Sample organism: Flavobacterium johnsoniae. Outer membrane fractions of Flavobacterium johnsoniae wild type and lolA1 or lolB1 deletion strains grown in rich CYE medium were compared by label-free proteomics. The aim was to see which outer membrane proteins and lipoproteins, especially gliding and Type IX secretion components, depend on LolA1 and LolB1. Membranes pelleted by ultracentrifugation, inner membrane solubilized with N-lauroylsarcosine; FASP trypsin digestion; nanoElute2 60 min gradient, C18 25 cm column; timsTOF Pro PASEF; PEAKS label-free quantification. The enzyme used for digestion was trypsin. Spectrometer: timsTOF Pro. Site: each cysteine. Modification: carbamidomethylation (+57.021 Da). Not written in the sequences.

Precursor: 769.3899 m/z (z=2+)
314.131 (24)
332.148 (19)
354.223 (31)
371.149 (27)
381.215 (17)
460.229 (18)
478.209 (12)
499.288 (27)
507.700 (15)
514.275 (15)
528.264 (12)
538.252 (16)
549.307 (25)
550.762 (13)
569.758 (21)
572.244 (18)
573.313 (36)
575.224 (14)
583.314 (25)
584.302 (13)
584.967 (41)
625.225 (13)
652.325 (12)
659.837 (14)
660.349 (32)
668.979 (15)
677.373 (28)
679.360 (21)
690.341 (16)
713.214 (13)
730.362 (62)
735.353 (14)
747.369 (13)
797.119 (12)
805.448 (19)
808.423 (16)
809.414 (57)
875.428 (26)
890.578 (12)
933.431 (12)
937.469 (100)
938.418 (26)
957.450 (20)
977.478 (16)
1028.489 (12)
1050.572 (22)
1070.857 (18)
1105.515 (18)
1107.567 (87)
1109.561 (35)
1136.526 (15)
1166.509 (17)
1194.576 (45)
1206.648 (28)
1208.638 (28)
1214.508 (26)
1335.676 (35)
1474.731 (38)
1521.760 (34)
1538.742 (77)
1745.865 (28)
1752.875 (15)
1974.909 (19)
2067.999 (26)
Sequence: TTEVGLEMQFLNR
Assignment confidence: almost certain, 99%
Mods: none | Molecular formula: C66H108N18O22S | Calculated monoisotopic mass: 1536.7606 Da | Mass error: +3.0 ppm | Backbone bonds with an ion: 8 of 12 | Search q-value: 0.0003 | Protein's organism: Flavobacterium johnsoniae | Neutral mass: 1536.765 Da | Termini: one end was not made by the enzyme
Peak labels:
b3-H2O+ 314.131
b3+ 332.148
y7-H2O++ 460.229
y4+ 549.307
b6-H2O+ 583.314
y11-NH3++ 659.837
y5-NH3+ 660.349
y5+ 677.373
b7+ 730.362
y6+ 808.423
y7+ 937.469
y9+ 1107.567
b10+ 1136.526
y10+ 1206.648
y11+ 1335.676